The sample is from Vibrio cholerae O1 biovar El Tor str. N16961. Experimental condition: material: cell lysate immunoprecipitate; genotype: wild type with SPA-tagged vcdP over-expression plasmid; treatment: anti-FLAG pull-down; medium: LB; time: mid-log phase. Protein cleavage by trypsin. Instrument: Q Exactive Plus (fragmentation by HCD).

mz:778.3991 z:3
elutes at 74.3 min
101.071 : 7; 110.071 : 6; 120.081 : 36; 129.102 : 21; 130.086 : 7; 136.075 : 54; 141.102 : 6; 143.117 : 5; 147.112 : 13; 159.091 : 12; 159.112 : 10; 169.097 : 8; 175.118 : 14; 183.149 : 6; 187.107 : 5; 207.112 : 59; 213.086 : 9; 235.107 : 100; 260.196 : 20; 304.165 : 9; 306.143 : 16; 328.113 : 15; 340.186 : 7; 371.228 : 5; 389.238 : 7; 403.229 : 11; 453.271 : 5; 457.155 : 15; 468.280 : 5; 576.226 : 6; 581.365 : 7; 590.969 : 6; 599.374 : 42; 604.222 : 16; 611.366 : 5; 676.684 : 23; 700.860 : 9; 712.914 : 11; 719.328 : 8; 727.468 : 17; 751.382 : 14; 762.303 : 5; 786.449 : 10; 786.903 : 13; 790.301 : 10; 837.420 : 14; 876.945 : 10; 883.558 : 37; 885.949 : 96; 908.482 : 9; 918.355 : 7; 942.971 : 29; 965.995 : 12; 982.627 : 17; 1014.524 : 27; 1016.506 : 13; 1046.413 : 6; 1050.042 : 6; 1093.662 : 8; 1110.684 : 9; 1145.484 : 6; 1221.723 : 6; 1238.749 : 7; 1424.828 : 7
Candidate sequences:
1. YAAPDDEFWQQVGVKPIELK	0.99
PTMs: none; Calculated mass: 2332.1739 Da; Matched intensity: 70%; Bonds covered: 15 of 19; Protein: Outer membrane protein assembly factor BamC (bamC, Q9KQ48); Residues: 274-293; Species: Vibrio cholerae; Measured neutral mass: 2332.175 Da; Order not shown by the fragments: Y1-A2, D6-E7, G13-V14, P16-I17
Peak labels: {"101.071": "Imm-Q", "120.081": "Imm-F", "129.102": "y1-H2O", "130.086": "y1-NH3", "136.075": "Imm-Y", "141.102": "int. AP-CO", "147.112": "y1", "159.091": "Imm-W", "169.097": "int. AP", "207.112": "a2", "213.086": "int. PD", "235.107": "b2", "260.196": "y2", "306.143": "b3", "328.113": "int. PDD", "340.186": "int. PIE", "371.228": "y3-H2O", "389.238": "y3", "453.271": "int. PIEL", "457.155": "int. PDDE", "468.280": "int. KPIE", "581.365": "y5-H2O", "599.374": "y5", "604.222": "int. PDDEF", "611.366": "y11-NH3++", "676.684": "y17+++", "712.914": "y12++", "727.468": "y6", "786.449": "y13++", "790.301": "int. PDDEFW", "883.558": "y8", "908.482": "y15++", "965.995": "y16++", "982.627": "y9", "1014.524": "y17++", "1050.042": "y18++", "1093.662": "y10-NH3", "1110.684": "y10", "1221.723": "y11-NH3", "1238.749": "y11", "1424.828": "y12"}